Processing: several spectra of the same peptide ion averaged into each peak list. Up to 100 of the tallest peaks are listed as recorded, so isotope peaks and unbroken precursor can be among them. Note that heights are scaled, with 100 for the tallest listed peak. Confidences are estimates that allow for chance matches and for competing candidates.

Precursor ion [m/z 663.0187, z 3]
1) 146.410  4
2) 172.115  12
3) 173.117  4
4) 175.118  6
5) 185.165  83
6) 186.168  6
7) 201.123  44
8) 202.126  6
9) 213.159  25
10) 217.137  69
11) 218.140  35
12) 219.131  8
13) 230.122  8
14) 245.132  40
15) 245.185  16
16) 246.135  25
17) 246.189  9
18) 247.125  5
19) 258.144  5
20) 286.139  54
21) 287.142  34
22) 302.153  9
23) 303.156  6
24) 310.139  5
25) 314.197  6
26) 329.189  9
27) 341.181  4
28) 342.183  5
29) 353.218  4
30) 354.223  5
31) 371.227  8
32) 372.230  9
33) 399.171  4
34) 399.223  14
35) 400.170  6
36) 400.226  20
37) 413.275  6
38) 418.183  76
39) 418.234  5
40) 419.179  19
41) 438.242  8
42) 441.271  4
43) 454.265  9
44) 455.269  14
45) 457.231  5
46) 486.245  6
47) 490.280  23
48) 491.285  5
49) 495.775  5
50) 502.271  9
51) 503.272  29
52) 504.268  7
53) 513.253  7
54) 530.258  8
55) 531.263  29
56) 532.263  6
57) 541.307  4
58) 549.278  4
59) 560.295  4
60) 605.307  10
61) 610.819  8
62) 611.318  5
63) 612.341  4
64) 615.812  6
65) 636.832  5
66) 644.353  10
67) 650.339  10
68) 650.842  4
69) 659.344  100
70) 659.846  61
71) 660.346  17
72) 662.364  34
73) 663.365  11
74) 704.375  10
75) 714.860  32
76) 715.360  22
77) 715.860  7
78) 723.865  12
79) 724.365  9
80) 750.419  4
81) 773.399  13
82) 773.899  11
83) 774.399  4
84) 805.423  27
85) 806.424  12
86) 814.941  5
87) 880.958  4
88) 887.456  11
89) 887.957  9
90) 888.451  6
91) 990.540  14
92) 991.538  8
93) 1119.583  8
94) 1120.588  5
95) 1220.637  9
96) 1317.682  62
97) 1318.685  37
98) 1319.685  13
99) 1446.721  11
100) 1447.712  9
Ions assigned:
| m/z | ion |
|---|---|
| 175.118 | y1 +R |
| 490.280 | y4 +ALM |
| 605.307 | y5 +D |
| 704.375 | y6 +V |
| 805.423 | y7 +T |
| 213.159 | b2 +LV |
| 441.271 | b4 +DI |
| 185.165 | a2 |
| 413.275 | a4 |
| 186.168 | a2 iso1 |
| 491.285 | y4 iso1 |
| 806.424 | y7 iso1 |
Candidate: LVDIVEPTEK[Carboxymethyl]TVDALMR (almost certain, 99%)
Molecular formula: C86H147N21O30S
Calculated mass: 1986.0343 Da
Bonds covered: 7 of 16
Source protein: Small ribosomal subunit protein uS10 (rpsJ, P0A7R5)
Residues: 73-89
Stretches of unproven order: L1-V2, D3-I4, V5-K10, A14-M16

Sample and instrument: This one is from Escherichia coli. The peptide ions were fragmented by HCD.